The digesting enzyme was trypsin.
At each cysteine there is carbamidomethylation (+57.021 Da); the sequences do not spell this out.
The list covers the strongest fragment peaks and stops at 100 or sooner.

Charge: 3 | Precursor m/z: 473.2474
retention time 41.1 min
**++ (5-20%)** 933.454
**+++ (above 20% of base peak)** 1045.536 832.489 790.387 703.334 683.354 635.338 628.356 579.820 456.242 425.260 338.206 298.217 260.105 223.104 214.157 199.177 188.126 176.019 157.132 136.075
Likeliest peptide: MQLLAASYDLHR
Certainty: probable
Molecular formula: C62H100N18O18S; Calculated mass: 1416.7184 Da; Matched intensity: 51%; Residues the ladder does not order: M1-Q2, L4-A6, Y8-D9, L10-R12
Fragment assignments:
b2 260.105
y6 790.387
y3 425.260
y5 703.334
y9 1045.536
imm(Y) 136.075
y10++ 579.820
b6 628.356
y11-NH3++ 635.338